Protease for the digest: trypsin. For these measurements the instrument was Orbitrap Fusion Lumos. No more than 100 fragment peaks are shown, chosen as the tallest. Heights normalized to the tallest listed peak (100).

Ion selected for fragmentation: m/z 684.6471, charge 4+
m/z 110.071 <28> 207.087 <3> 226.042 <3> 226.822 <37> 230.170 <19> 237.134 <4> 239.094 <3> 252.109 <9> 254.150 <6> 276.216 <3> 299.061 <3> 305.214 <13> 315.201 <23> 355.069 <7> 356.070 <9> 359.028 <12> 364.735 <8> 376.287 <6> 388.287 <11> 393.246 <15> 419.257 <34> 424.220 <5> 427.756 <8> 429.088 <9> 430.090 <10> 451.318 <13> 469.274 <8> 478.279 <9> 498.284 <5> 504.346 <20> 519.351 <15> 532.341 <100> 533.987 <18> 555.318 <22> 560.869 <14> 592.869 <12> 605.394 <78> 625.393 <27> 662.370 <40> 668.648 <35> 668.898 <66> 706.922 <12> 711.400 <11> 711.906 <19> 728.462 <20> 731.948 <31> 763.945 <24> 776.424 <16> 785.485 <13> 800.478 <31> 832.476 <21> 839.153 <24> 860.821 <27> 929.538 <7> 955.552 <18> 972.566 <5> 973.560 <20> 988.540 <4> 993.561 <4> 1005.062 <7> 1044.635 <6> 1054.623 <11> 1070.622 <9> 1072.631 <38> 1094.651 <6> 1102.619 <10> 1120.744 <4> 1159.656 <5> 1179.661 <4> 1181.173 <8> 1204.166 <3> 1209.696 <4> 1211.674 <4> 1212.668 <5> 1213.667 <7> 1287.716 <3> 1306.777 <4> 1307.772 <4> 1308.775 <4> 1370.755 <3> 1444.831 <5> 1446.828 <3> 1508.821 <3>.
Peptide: (tmtpro)-NIPVGSTVHNVEM(ox)K(tmtpro)PGK(tmtpro) 0.99
PTMs: a TMTpro tag on the N-terminus, oxidation on M13, a TMTpro tag on K14 and a TMTpro tag on K17; Calculated mass: 2734.5622 Da; Error: -1.0 ppm; Backbone bonds with an ion: 13 of 16; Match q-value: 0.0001
Assignments:
- 110.071: H immonium
- 237.134: internal VH
- 252.109: internal HN
- 254.150: internal PVG
- 305.214: cleaved tag
- 419.257: b1
- 451.318: y1
- 504.346: a2
- 519.351: y4 2+
- 532.341: b2
- 555.318: y9 3+
- 560.869: y5-CH4SO 2+
- 592.869: y5 2+
- 605.394: y3
- 662.370: b10 2+
- 668.648: parent-CH4SO 4+
- 668.898: parent-CH4SO 4+ M+1
- 706.922: y7 2+
- 711.906: b11 2+
- 728.462: b4
- 731.948: y8-CH4SO 2+
- 763.945: y8 2+
- 776.424: b12 2+
- 785.485: b5
- 800.478: y9-CH4SO 2+
- 832.476: y9 2+
- 955.552: b7-H2O
- 973.560: b7
- 1044.635: a8
- 1054.623: b8-H2O
- 1070.622: y15-CH4SO 2+
- 1072.631: b8
- 1102.619: y15 2+
- 1209.696: b9